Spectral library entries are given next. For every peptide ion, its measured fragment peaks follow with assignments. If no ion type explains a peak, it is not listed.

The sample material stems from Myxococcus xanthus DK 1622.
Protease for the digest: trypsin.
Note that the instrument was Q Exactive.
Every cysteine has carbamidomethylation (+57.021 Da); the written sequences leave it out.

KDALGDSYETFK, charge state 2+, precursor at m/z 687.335
mass=101.108, height=122 (a1)
mass=120.081, height=348 (imm F)
mass=129.102, height=999 (y1-H2O)
mass=130.086, height=238 (y1-NH3)
mass=136.076, height=105 (imm Y)
mass=147.113, height=424 (y1)
mass=226.118, height=208 (b2-H2O)
mass=227.103, height=106 (b2-NH3)
mass=244.129, height=219 (b2)
mass=294.181, height=197 (y2)
mass=297.154, height=45 (b3-H2O)
mass=298.140, height=169 (b3-NH3)
mass=315.167, height=121 (b3)
mass=395.228, height=226 (y3)
mass=400.258, height=96 (a4)
mass=428.254, height=87 (b4)
mass=524.274, height=88 (y4)
mass=600.302, height=83 (b6)
mass=678.318, height=38 (precursor-H2O^2)
mass=678.827, height=44 (precursor-NH3^2)
mass=756.354, height=33 (y6-H2O)
mass=774.363, height=145 (y6)
mass=850.399, height=33 (b8)
mass=946.411, height=366 (y8)
mass=979.433, height=39 (b9)
mass=1059.495, height=147 (y9)
mass=1062.491, height=30 (b10-H2O)
mass=1063.473, height=30 (b10-NH3)
mass=1080.485, height=72 (b10)
mass=1130.529, height=179 (y10)
mass=1227.553, height=42 (b11)
mass=1245.571, height=223 (y11)
Est. probability: 0.99

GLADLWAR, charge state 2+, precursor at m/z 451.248
mass=86.097, height=562 (imm L/I)
mass=143.118, height=999 (a2)
mass=157.133, height=14 (internal-LA-CO)
mass=159.092, height=58 (imm W)
mass=171.113, height=420 (b2)
mass=175.119, height=127 (y1)
mass=185.129, height=11 (internal-LA)
mass=229.131, height=12 (y2-NH3)
mass=242.149, height=18 (b3)
mass=246.156, height=63 (y2)
mass=273.162, height=12 (y4^2)
mass=300.154, height=13 (internal-LAD)
mass=415.207, height=17 (y3-NH3)
mass=432.235, height=145 (y3)
mass=442.243, height=13 (precursor-H2O^2)
mass=545.320, height=195 (y4)
mass=660.348, height=195 (y5)
mass=731.383, height=375 (y6)
Est. probability: 0.99

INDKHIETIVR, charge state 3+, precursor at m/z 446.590
mass=102.055, height=126 (imm E)
mass=110.072, height=550 (imm H)
mass=112.087, height=70 (imm R-NH3)
mass=158.092, height=110 (y1-NH3)
mass=175.119, height=753 (y1)
mass=197.129, height=34 (internal-TI-H2O)
mass=200.140, height=32 (a2)
mass=211.108, height=95 (b2-NH3)
mass=215.139, height=159 (internal-TI)
mass=223.155, height=174 (internal-HI-CO)
mass=228.135, height=83 (b2)
mass=230.077, height=89 (internal-ND)
mass=243.134, height=89 (internal-IE)
mass=244.130, height=109 (internal-DK)
mass=251.150, height=155 (internal-HI)
mass=257.161, height=132 (y2-NH3)
mass=274.187, height=129 (y2)
mass=343.162, height=36 (b3)
mass=358.171, height=77 (internal-NDK)
mass=387.272, height=139 (y3)
mass=434.256, height=723 (y7^2)
mass=467.240, height=36 (b8-H2O^2)
mass=488.320, height=561 (y4)
mass=495.229, height=71 (internal-NDKH)
mass=498.305, height=309 (y8^2)
mass=546.811, height=34 (y9-H2O^2)
mass=555.816, height=199 (y9^2)
mass=580.319, height=31 (a5)
mass=590.306, height=246 (b5-H2O)
mass=599.350, height=111 (y5-H2O)
mass=603.832, height=72 (y10-H2O^2)
mass=604.326, height=354 (y10-NH3^2)
mass=608.316, height=115 (b5)
mass=612.838, height=666 (y10^2)
mass=617.362, height=999 (y5)
mass=730.446, height=919 (y6)
mass=867.505, height=750 (y7)
Est. probability: 0.99

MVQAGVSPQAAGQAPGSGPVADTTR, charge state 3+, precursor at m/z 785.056
mass=169.097, height=13 (internal-AP)
mass=172.108, height=17 (internal-QA-CO)
mass=175.119, height=49 (y1)
mass=186.087, height=71 (internal-GQ)
mass=200.102, height=52 (internal-QA)
mass=203.103, height=15 (internal-TT)
mass=203.121, height=126 (a2)
mass=226.118, height=91 (internal-PQ)
mass=228.135, height=59 (internal-VQ)
mass=231.116, height=75 (b2)
mass=242.113, height=41 (internal-PGS)
mass=257.124, height=88 (internal-QAG)
mass=297.155, height=60 (internal-PQA)
mass=299.135, height=34 (internal-PGSG)
mass=313.151, height=55 (internal-SPQ)
mass=328.160, height=35 (internal-QAAG)
mass=331.179, height=12 (a3)
mass=356.193, height=18 (internal-VQAG)
mass=359.174, height=156 (b3)
mass=368.194, height=34 (internal-PQAA)
mass=377.214, height=114 (y3)
mass=380.203, height=36 (y7^2)
mass=384.187, height=56 (internal-SPQA)
mass=425.213, height=40 (internal-PQAAG)
mass=430.213, height=50 (b4)
mass=443.230, height=32 (y9-H2O^2)
mass=470.206, height=17 (b5-NH3)
mass=487.233, height=66 (b5)
mass=492.240, height=47 (y4)
mass=520.264, height=50 (y11-H2O^2)
mass=529.267, height=392 (y11^2)
mass=553.272, height=82 (internal-PQAAGQ)
mass=558.306, height=36 (a6)
mass=563.280, height=73 (y5)
mass=564.784, height=71 (y12^2)
mass=569.276, height=20 (b6-NH3)
mass=586.305, height=114 (b6)
mass=655.322, height=14 (b7-H2O)
mass=662.346, height=13 (y6)
mass=673.332, height=76 (b7)
mass=759.400, height=144 (y7)
mass=816.419, height=140 (y8)
mass=840.916, height=27 (y18^2)
mass=898.440, height=31 (b9)
mass=903.447, height=87 (y9)
mass=960.472, height=163 (y10)
mass=969.486, height=42 (b10)
mass=1039.514, height=21 (y11-H2O)
mass=1040.520, height=71 (b11)
mass=1057.526, height=999 (y11)
mass=1097.551, height=16 (b12)
mass=1128.557, height=121 (y12)
mass=1296.641, height=16 (b14)
mass=1313.638, height=61 (y14)
mass=1455.721, height=15 (y16)
Est. probability: 0.99

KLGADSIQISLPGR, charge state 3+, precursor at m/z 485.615
mass=101.071, height=393 (imm Q)
mass=112.087, height=100 (imm R-NH3)
mass=158.093, height=90 (y1-NH3)
mass=165.101, height=113 (y3^2)
mass=175.119, height=792 (y1)
mass=225.160, height=80 (b2-NH3)
mass=242.149, height=157 (internal-LGA)
mass=242.186, height=86 (b2)
mass=274.103, height=198 (internal-ADS)
mass=282.181, height=79 (b3-NH3)
mass=299.207, height=162 (b3)
mass=312.166, height=352 (y3-NH3)
mass=329.193, height=854 (y3)
mass=376.724, height=146 (y7-H2O^2)
mass=442.280, height=272 (y4)
mass=467.260, height=143 (b5-H2O)
mass=529.309, height=999 (y5)
mass=554.293, height=162 (b6-H2O)
mass=642.394, height=580 (y6)
mass=657.393, height=97 (a7)
mass=685.387, height=285 (b7)
mass=753.428, height=112 (y7-NH3)
mass=770.451, height=144 (y7)
Est. probability: 0.99

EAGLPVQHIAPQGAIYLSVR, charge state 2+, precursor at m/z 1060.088
mass=169.098, height=16 (internal-AP)
mass=169.134, height=84 (internal-PV-CO)
mass=175.119, height=150 (y1)
mass=197.129, height=66 (internal-PV)
mass=228.135, height=31 (internal-VQ)
mass=240.098, height=16 (b3-H2O)
mass=258.109, height=158 (b3)
mass=266.124, height=17 (internal-QH)
mass=322.186, height=29 (internal-HIA)
mass=325.187, height=266 (internal-PVQ)
mass=343.199, height=92 (a4)
mass=353.182, height=22 (b4-H2O)
mass=361.220, height=93 (y3)
mass=367.235, height=17 (internal-GLPV)
mass=371.192, height=62 (b4)
mass=379.210, height=30 (internal-QHI)
mass=438.271, height=20 (internal-LPVQ)
mass=462.247, height=102 (internal-PVQH)
mass=468.247, height=22 (b5)
mass=474.304, height=18 (y4)
mass=549.305, height=31 (b6-H2O)
mass=567.317, height=25 (b6)
mass=575.328, height=168 (internal-PVQHI)
mass=637.365, height=65 (y5)
mass=646.370, height=151 (internal-PVQHIA)
mass=695.376, height=29 (b7)
mass=712.903, height=130 (y13^2)
mass=767.932, height=60 (y14-H2O^2)
mass=776.937, height=19 (y14^2)
mass=814.411, height=98 (b8-H2O)
mass=832.429, height=272 (b8)
mass=866.487, height=86 (y16-NH3^2)
mass=874.995, height=516 (y16^2)
mass=878.516, height=54 (y8)
mass=917.523, height=59 (a9)
mass=927.513, height=78 (b9-H2O)
mass=945.518, height=254 (b9)
mass=960.051, height=50 (y18^2)
mass=995.566, height=27 (y19^2)
mass=998.548, height=62 (b10-H2O)
mass=999.539, height=26 (b10-NH3)
mass=1006.562, height=28 (y9)
mass=1016.555, height=243 (b10)
mass=1051.080, height=324 (precursor-H2O^2)
mass=1103.620, height=877 (y10)
mass=1174.656, height=999 (y11)
mass=1287.740, height=390 (y12)
mass=1424.800, height=423 (y13)
mass=1552.866, height=152 (y14)
mass=1651.926, height=58 (y15)
mass=1748.975, height=211 (y16)
Est. probability: 0.99